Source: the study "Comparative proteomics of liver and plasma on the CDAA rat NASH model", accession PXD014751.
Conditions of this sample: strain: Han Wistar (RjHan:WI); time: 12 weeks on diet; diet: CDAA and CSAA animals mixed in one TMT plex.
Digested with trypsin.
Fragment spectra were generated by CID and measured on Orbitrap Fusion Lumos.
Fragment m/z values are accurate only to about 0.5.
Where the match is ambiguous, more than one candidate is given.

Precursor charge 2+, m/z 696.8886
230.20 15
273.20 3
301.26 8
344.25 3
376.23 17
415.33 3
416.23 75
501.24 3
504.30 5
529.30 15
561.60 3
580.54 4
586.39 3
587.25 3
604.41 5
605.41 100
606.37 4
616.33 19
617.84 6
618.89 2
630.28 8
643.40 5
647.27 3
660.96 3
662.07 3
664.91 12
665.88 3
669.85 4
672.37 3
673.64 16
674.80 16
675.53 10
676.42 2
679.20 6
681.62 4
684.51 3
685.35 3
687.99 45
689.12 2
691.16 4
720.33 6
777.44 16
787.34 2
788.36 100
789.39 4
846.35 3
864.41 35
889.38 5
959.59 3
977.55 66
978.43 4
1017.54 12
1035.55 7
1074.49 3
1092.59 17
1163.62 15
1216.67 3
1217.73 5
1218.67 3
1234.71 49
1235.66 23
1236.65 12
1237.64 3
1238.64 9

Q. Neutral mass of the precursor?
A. Evaluating 2 × (m/z − 1.00728) gives 1391.763 Da.

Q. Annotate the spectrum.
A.
- y1, 376.23
- y2, 504.30
- y3, 605.41
- y4, 720.33
- y5, 777.44
- y6, 864.41
- y7, 977.55
- y8, 1092.59
- b1, 301.26
- b2, 416.23
- b3, 529.30
- b4, 616.33
- b6, 788.36
- b7, 889.38
- b8, 1017.54
- y7-H2O, 959.59
- y8-H2O, 1074.49
- a1, 273.20
- a3, 501.24
- prec-H2O++, 687.99
- y3 iso1, 606.37
- b6 iso1, 789.39
- y7 iso1, 978.43

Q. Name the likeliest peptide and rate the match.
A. [TMT6plex]-ADISGDTQK[TMT6plex], firm